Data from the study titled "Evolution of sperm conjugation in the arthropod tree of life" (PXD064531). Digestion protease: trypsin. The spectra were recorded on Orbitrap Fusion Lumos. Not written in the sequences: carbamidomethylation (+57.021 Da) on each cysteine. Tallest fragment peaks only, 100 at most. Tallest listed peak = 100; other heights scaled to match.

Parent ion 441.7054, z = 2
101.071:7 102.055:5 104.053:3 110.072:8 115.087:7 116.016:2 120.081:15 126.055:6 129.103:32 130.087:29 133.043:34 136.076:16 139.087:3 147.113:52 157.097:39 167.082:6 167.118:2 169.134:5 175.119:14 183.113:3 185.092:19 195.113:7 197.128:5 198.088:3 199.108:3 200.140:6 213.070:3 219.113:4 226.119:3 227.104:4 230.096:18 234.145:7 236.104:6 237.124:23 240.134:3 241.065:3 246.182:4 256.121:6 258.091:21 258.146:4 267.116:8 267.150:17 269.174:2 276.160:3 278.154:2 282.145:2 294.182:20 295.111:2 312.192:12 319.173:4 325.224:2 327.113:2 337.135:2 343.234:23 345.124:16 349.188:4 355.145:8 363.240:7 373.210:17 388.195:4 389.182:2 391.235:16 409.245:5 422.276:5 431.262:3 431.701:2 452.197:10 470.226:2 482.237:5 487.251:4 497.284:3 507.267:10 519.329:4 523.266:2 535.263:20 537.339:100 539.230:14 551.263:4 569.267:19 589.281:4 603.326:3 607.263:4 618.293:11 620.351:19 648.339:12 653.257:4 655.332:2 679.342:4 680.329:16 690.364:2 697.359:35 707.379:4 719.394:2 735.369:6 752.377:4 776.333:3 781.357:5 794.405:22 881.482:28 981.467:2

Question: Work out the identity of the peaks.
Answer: 102.055: imm(E), 104.053: imm(M), 129.103: y1-H2O, 130.087: y1-NH3, 136.076: imm(Y), 147.113: y1, 237.124: a2, 258.146: y2-H2O, 276.160: y2, 373.210: y3, 470.226: y4-NH3, 487.251: y4, 607.263: b5, 618.293: y5, 781.357: y6

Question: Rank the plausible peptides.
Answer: TYMNPEK - high, 99%

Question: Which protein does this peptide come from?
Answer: Uncharacterized protein (g.38094, A0A1B6GY38, Cuerna arida), residues 325 to 331.